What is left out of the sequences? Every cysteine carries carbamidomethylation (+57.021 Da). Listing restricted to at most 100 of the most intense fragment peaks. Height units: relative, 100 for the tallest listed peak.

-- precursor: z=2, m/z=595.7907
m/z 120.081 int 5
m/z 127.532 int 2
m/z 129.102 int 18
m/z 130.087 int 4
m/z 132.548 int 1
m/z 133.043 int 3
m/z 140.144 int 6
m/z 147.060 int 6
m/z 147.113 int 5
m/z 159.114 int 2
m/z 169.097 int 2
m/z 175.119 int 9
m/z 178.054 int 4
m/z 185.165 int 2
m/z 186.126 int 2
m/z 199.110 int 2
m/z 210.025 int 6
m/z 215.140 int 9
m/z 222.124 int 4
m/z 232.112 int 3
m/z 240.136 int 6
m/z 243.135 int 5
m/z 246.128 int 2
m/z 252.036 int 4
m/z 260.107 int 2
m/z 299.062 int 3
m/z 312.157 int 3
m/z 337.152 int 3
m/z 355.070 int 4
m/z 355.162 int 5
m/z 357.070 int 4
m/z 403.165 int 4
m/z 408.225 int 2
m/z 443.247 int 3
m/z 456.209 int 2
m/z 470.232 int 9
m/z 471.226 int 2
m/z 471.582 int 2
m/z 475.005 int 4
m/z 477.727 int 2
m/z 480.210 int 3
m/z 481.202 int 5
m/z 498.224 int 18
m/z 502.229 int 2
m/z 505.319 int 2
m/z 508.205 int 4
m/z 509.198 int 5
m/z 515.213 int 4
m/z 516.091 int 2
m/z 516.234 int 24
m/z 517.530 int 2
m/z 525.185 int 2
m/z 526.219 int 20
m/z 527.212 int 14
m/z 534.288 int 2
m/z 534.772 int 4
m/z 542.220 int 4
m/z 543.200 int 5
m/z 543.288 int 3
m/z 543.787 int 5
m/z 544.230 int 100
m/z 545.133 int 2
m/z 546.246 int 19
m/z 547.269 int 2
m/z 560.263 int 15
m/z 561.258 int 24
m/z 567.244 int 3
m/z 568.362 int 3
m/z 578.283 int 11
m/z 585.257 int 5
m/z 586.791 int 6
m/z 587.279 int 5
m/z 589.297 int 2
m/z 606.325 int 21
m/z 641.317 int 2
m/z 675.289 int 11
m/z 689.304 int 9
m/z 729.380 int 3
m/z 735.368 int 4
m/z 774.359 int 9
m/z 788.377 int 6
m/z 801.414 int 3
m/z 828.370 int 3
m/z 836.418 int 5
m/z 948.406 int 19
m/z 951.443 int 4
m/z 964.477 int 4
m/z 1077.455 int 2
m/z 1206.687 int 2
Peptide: [Gln->pyro-Glu]-QKDTEPTNFK [99%]
Molecular formula: C52H79N13O19 | Error: +4.5 ppm | Share of listed intensity explained: 17% | Cleavages seen: 6 of 9 | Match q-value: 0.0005 | Source protein: Condensin complex subunit 2 (NCAPH, Q15003) | Protein positions: 143-152 | Organism: Homo sapiens | Measured neutral mass: 1189.567 Da | Residues whose order the peaks leave open: Q1-K2, P6-T7, N8-F9
Fragment annotation:
| m/z | ion |
|---|---|
| 147.113 | y1 |
| 408.225 | y3 |
| 606.325 | y5 |
| 735.368 | y6 |
| 836.418 | y7 |
| 951.443 | y8 |
| 240.136 | b2 |
| 355.162 | b3 |
| 456.209 | b4 |
| 585.257 | b5 |
| 129.102 | y1-H2O |
| 130.087 | y1-NH3 |
| 589.297 | y5-NH3 |
| 222.124 | b2-H2O |
| 337.152 | b3-H2O |
| 567.244 | b5-H2O |
| 587.279 | precursor-NH3^2 |
| 120.081 | imm. F |

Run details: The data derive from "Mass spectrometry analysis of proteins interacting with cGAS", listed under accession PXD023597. The sample comes from Homo sapiens. Recorded for this sample: strain: HEK293A; material: cell lysate immunoprecipitate; extract: S-protein agarose pull-down, SDS-PAGE gel slices, trypsin digest. The digest was prepared with trypsin. Instrument = LTQ Orbitrap Elite; fragmentation = HCD.